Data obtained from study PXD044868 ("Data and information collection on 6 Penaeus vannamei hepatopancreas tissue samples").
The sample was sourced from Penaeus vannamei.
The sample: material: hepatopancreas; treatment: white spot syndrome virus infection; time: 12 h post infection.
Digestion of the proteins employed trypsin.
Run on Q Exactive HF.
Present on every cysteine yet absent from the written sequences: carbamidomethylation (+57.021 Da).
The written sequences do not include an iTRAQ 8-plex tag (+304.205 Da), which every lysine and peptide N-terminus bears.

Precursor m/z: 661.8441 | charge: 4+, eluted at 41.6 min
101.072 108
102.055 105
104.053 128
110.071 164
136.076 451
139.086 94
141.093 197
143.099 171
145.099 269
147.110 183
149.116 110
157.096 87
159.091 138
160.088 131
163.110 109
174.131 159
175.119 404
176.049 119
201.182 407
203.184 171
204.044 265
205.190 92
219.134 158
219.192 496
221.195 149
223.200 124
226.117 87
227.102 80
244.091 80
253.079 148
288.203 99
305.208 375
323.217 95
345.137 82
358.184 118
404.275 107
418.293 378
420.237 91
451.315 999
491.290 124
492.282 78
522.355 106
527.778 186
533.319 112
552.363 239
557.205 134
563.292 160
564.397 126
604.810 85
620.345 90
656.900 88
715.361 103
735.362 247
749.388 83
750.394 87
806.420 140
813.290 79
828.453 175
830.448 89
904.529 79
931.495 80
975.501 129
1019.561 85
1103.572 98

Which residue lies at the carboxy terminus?
Lysine, written K.

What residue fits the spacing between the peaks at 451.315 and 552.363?
The gap comes to 101.048. The residue that fits is threonine (T), residue mass 101.048.

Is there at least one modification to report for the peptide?
No reportable modification.

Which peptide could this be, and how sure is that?
HTGDLPEATQDLMTDYTK
Est. probability: 99%
Alternatives: none

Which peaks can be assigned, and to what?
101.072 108 imm Q
102.055 105 imm E
104.053 128 imm M
110.071 164 imm H
136.076 451 imm Y
139.086 94 none
141.093 197 none
143.099 171 none
145.099 269 none
147.110 183 none
149.116 110 none
157.096 87 none
159.091 138 none
160.088 131 none
163.110 109 none
174.131 159 none
175.119 404 none
176.049 119 none
201.182 407 none
203.184 171 none
204.044 265 none
205.190 92 none
219.134 158 none
219.192 496 none
221.195 149 none
223.200 124 none
226.117 87 none
227.102 80 none
244.091 80 none
253.079 148 none
288.203 99 none
305.208 375 none
323.217 95 none
345.137 82 internal TQD
358.184 118 b(4)^2
404.275 107 none
418.293 378 none
420.237 91 none
451.315 999 y(1)
491.290 124 none
492.282 78 none
522.355 106 none
527.778 186 b(7)^2
533.319 112 none
552.363 239 y(2)
557.205 134 none
563.292 160 b(8)^2
564.397 126 none
604.810 85 b(9)-H2O^2
620.345 90 none
656.900 88 none
715.361 103 b(4)
735.362 247 b(11)^2
749.388 83 none
750.394 87 none
806.420 140 none
813.290 79 none
828.453 175 b(5)
830.448 89 y(4)
904.529 79 none
931.495 80 y(5)
975.501 129 none
1019.561 85 none
1103.572 98 none

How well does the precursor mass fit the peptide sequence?
The error is +6.1 ppm, given a calculated m/z of 661.8401.

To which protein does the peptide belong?
Dynactin subunit 5 (C7M84_018705, A0A3R7P7Z0), residues 153 to 170.

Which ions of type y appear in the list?
y1, y2, y4 and y5.

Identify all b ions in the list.
b4, b5, b7, b8 and b11.